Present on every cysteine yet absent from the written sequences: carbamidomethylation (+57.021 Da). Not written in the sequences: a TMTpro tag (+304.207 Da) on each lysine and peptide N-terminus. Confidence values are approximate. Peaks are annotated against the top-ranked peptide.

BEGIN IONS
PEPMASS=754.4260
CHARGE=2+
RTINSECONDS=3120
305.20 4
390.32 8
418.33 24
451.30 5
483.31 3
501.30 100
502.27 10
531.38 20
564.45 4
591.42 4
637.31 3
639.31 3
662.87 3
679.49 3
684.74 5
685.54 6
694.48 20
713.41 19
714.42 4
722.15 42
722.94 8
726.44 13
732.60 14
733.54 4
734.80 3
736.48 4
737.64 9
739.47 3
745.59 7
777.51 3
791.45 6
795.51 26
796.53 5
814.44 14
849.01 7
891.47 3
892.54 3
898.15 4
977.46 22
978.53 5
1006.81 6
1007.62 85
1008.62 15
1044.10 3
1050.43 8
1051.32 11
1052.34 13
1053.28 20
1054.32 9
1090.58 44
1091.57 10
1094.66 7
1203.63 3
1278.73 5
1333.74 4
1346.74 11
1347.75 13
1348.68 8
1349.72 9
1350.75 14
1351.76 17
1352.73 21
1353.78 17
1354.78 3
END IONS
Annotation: y5 = 501.30, y7 = 713.41, y8 = 814.44, y9 = 977.46, y10 = 1090.58, b1 = 418.33, b2 = 531.38, b3 = 694.48, b4 = 795.51, b5 = 892.54, b6 = 1007.62, b7 = 1094.66, b10 = 1333.74, y5-H2O = 483.31, b4-H2O = 777.51, a1 = 390.32, precursor-H2O²⁺ = 745.59, y5 iso1 = 502.27, y7 iso1 = 714.42, y9 iso1 = 978.53, b6 iso1 = 1008.62, y10 iso1 = 1091.57
Match: ILYTPDSPAAR
How sure: confident
PTMs: only the fixed ones; Elemental formula: C62[13C]7H111N15[15N]2O20; Intensity explained: 56%; Backbone bonds with an ion: 8 of 10; Residues the ladder does not order: P8-A10

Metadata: The sample comes from Homo sapiens. Sample details: material: retina (macular punch inferior to fovea); mixed in multiplex: post-mortem interval 12 h and 18 h, 7 donors; fraction: high pH fraction 26% acetonitrile. Proteolysis: trypsin. Acquired on Orbitrap Eclipse with CID. Fragments were measured at unit resolution, so match them within 0.5 m/z.